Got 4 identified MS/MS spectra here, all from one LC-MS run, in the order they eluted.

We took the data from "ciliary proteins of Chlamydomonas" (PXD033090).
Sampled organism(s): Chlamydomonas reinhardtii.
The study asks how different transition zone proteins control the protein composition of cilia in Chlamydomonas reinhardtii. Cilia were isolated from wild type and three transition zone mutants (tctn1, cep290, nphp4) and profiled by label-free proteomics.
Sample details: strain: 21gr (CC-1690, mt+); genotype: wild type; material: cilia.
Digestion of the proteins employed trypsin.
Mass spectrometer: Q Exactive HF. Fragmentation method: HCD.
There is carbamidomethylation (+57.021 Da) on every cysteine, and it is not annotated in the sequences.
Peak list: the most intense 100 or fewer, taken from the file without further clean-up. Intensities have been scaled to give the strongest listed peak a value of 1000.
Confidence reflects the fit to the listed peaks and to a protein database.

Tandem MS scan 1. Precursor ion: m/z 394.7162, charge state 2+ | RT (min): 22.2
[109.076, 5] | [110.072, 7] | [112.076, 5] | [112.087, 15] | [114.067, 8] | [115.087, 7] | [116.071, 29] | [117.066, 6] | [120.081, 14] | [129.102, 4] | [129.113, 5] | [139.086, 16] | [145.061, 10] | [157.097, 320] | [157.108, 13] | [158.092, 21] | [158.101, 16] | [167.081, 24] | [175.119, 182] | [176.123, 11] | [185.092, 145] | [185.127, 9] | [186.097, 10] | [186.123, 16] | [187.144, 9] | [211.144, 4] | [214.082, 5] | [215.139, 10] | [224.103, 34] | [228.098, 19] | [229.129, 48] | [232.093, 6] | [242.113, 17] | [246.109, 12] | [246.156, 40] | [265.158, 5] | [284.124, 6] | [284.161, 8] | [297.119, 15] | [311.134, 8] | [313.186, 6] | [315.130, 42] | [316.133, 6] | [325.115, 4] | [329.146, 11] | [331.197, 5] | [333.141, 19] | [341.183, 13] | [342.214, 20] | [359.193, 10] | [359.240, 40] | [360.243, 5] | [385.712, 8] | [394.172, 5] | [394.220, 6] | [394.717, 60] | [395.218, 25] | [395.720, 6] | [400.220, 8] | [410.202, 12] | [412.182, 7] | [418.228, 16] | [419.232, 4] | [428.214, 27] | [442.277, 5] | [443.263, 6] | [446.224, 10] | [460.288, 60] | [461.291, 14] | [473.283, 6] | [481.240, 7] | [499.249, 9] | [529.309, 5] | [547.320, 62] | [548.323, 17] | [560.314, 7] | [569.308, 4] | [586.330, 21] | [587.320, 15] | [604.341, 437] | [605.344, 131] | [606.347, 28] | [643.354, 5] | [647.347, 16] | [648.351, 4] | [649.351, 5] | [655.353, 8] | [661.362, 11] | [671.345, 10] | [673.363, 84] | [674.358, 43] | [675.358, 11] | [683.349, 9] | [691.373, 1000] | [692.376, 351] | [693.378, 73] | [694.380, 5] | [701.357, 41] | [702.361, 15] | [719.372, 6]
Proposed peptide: PSGSTIAR
Posterior probability: 99%
Mass error: -1.2 ppm
Explained intensity: 87%
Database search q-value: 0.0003
Identified fragments: 112.09 (R-NH3 immonium); 117.07 (internal SG-CO); 129.11 (R immonium); 145.06 (internal SG); 157.10 (a2); 157.11 (y1-H2O); 158.09 (y1-NH3); 158.10 (a2 M+1); 167.08 (b2-H2O); 175.12 (y1); 176.12 (y1 M+1); 185.09 (b2); 185.13 (internal IA); 186.10 (b2 M+1); 187.14 (internal TI-CO); 214.08 (internal SGS-H2O); 215.14 (internal TI); 224.10 (b3-H2O); 228.10 (internal GST-H2O); 229.13 (y2-NH3); 232.09 (internal SGS); 242.11 (b3); 246.11 (internal GST); 246.16 (y2); 265.16 (y5-H2O²⁺); 311.13 (b4-H2O); 329.15 (b4); 333.14 (internal SGST); 342.21 (y3-NH3); 359.19 (internal GSTI); 359.24 (y3); 360.24 (y3 M+1); 385.71 (p-H2O²⁺); 394.72 (p²⁺); 395.22 (p²⁺ M+1); 395.72 (p²⁺ M+2); 412.18 (b5-H2O); 442.28 (y4-H2O); 443.26 (y4-NH3); 460.29 (y4); 461.29 (y4 M+1); 529.31 (y5-H2O); 547.32 (y5); 548.32 (y5 M+1); 586.33 (y6-H2O); 587.32 (y6-NH3); 604.34 (y6); 605.34 (y6 M+1); 606.35 (y6 M+2); 673.36 (y7-H2O); 691.37 (y7); 692.38 (y7 M+1); 693.38 (y7 M+2); 694.38 (y7 M+3)

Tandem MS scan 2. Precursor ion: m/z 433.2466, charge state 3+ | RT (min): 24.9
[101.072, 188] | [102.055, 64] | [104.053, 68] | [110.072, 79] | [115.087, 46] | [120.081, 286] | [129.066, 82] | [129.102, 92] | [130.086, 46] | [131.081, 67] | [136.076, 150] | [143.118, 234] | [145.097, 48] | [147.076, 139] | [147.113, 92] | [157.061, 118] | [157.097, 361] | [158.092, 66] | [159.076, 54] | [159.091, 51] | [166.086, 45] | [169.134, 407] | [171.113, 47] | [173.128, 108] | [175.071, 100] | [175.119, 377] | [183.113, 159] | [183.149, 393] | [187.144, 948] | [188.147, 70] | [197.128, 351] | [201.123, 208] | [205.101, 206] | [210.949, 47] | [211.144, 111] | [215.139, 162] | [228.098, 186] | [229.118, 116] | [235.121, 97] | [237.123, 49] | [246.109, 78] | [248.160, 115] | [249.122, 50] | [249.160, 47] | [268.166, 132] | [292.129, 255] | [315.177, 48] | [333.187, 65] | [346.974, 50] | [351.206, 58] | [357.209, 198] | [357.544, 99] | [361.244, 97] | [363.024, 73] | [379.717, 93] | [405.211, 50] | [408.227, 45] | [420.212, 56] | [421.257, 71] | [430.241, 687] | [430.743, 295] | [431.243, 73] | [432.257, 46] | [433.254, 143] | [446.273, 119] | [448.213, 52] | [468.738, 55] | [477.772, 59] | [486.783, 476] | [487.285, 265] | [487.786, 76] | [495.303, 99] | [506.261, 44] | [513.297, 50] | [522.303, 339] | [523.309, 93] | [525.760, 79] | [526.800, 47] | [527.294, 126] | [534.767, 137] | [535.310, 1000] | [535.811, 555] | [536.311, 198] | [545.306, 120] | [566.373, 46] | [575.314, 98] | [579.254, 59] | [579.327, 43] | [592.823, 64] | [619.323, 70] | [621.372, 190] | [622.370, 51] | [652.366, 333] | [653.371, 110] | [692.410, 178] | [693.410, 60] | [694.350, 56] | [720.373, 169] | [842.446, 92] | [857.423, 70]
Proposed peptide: IDPLTGRPTTAR
Posterior probability: 99%
Mass error: +2.3 ppm
Explained intensity: 36%
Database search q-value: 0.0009
Protein match: Nephrocystin 3-like N-terminal domain-containing protein (CHLRE_01g039500v5, A0A2K3E799)
Residues: 465-476
Organism: Chlamydomonas reinhardtii
Identified fragments: 158.09 (y1-NH3); 175.12 (y1); 201.12 (a2); 229.12 (b2); 315.18 (internal TGR); 351.21 (y6²⁺); 357.21 (y10³⁺); 357.54 (y10³⁺ M+1); 379.72 (y7²⁺); 430.24 (y8²⁺); 430.74 (y8²⁺ M+1); 431.24 (y8²⁺ M+2); 477.77 (y9-H2O²⁺); 486.78 (y9²⁺); 487.29 (y9²⁺ M+1); 487.79 (y9²⁺ M+2); 527.29 (y5-H2O); 535.31 (y10²⁺); 535.81 (y10²⁺ M+1); 536.31 (y10²⁺ M+2); 545.31 (y5); 592.82 (y11²⁺); 622.37 (internal PLTGRP); 842.45 (y8-NH3)

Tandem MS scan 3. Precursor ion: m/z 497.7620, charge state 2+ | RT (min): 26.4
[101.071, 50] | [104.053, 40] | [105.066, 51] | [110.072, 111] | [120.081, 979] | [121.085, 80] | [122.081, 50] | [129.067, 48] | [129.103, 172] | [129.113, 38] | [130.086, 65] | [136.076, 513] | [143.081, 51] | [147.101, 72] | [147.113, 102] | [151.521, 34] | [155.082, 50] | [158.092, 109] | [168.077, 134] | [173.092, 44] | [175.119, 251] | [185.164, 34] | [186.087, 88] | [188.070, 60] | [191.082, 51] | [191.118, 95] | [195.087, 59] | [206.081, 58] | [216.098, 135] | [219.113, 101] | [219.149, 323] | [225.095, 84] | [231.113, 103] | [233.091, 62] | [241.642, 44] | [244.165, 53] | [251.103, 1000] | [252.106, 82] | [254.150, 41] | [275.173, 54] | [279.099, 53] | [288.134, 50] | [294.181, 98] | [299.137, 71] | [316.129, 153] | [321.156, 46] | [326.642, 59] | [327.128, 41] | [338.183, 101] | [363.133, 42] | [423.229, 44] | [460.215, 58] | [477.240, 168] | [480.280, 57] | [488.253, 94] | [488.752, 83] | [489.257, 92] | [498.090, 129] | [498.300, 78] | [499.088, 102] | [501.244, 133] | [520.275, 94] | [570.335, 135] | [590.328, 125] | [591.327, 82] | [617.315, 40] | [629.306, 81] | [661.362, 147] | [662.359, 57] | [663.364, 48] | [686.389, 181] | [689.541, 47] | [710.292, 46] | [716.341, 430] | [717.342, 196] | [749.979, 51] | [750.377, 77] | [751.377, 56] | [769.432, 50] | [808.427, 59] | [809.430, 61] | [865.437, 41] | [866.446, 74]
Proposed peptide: QGFALNTSR at M+1
Posterior probability: 99%
Explained intensity: 30%
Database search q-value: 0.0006
Protein match: Uncharacterized protein (CHLRE_11g468900v5, A0A2K3D867)
Residues: 525-533
Organism: Chlamydomonas reinhardtii
Identified fragments: 101.07 (a1); 120.08 (F immonium); 121.09 (F immonium M+1); 129.11 (R immonium); 158.09 (a2); 168.08 (b2-H2O); 175.12 (y1); 186.09 (b2); 316.13 (b3-NH3); 460.22 (y4-NH3); 477.24 (y4); 488.25 (p-H2O²⁺); 488.75 (p-H2O²⁺ M+1); 489.26 (p-H2O²⁺ M+2); 590.33 (y5); 591.33 (y5 M+1); 661.36 (y6); 808.43 (y7); 809.43 (y7 M+1)

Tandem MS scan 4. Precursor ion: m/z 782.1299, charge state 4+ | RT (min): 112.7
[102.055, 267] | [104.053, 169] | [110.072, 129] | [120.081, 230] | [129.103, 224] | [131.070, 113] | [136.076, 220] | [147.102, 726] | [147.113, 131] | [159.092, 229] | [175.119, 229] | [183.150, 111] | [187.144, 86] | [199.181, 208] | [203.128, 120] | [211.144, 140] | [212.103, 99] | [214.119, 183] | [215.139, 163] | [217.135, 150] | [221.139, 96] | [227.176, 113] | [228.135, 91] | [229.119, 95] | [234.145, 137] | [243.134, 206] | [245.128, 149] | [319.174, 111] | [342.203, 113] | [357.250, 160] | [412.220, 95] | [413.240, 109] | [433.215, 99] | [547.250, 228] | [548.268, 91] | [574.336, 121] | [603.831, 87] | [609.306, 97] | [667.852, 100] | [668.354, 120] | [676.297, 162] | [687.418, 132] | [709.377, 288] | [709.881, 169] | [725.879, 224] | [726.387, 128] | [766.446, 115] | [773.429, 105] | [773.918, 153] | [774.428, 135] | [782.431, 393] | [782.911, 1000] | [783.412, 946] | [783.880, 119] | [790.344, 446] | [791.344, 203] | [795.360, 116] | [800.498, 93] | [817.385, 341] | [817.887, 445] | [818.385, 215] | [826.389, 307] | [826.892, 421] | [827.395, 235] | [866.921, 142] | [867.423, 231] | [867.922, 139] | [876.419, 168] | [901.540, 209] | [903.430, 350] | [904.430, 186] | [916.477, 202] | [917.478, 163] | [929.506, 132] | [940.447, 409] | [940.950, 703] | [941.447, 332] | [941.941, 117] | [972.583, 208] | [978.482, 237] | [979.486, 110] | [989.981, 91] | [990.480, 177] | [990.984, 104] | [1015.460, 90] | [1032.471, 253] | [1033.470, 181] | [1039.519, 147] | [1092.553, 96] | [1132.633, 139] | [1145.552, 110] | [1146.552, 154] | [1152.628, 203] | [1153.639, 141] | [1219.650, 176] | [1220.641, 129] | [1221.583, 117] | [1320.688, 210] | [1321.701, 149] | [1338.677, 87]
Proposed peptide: RPYVLHYYLEDDSVEVLEINENNSGR at M+2
Posterior probability: 90%
Explained intensity: 42%
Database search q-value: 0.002
Protein match: RIB72 protein (CHLRE_02g091700v5, Q8LKK4)
Residues: 290-315
Organism: Chlamydomonas reinhardtii
Identified fragments: 102.06 (E immonium); 110.07 (H immonium); 136.08 (Y immonium); 175.12 (y1); 319.17 (y3); 342.20 (internal EVL); 433.22 (y4); 547.25 (y5); 667.85 (b10²⁺); 668.35 (b10²⁺ M+1); 676.30 (y6); 766.45 (b6); 790.34 (y7); 791.34 (y7 M+1); 817.39 (b13-H2O²⁺); 817.89 (b13-NH3²⁺); 818.39 (b13-NH3²⁺ M+1); 826.39 (b13²⁺); 826.89 (b13²⁺ M+1); 827.40 (b13²⁺ M+2); 866.92 (b14-H2O²⁺); 867.42 (b14-NH3²⁺); 867.92 (b14-NH3²⁺ M+1); 903.43 (y8); 904.43 (y8 M+1); 929.51 (b7); 940.45 (b15²⁺); 940.95 (b15²⁺ M+1); 941.45 (b15²⁺ M+2); 941.94 (b15²⁺ M+3); 989.98 (b16²⁺); 990.48 (b16²⁺ M+1); 990.98 (b16²⁺ M+2); 1015.46 (y9-NH3); 1032.47 (y9); 1033.47 (y9 M+1); 1092.55 (b8); 1145.55 (y10); 1146.55 (y10 M+1)